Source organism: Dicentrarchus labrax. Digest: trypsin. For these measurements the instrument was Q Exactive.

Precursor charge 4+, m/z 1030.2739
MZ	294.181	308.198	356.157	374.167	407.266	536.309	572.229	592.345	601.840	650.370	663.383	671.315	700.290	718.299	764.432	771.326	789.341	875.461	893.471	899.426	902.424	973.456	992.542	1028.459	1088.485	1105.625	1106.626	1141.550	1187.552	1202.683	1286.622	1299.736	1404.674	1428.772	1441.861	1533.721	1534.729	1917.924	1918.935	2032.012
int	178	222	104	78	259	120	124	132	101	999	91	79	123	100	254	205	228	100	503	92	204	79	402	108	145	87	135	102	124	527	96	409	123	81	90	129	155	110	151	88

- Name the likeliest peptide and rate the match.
  SGSAADTQAIADVVTYQLGFHSIELDEPPLVETAANLFK, 99%

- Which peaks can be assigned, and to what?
  294.181 = y2; 308.198 = internal PPL; 356.157 = b5-H2O; 374.167 = b5; 407.266 = y3; 536.309 = internal PPLVE; 572.229 = b7-H2O; 592.345 = y5; 601.840 = y11^2+; 650.370 = y12^2+; 663.383 = y6; 700.290 = b8-H2O; 718.299 = b8; 764.432 = y7; 771.326 = b9-H2O; 789.341 = b9; 875.461 = y8-H2O; 893.471 = y8; 902.424 = b10; 973.456 = b11; 992.542 = y9; 1088.485 = b12; 1105.625 = y10; 1187.552 = b13; 1202.683 = y11; 1286.622 = b14; 1299.736 = y12; 1428.772 = y13; 1533.721 = b16-NH3; 1534.729 = b16-NH3 13C

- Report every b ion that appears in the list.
  b5, b8, b9, b10, b11, b12, b13 and b14.

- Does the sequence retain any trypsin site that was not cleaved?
  No missed sites.

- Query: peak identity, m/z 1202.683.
  The identity of the m/z 1202.683 peak is y11: the last 11 residues (PLVETAANLFK), charge 1+.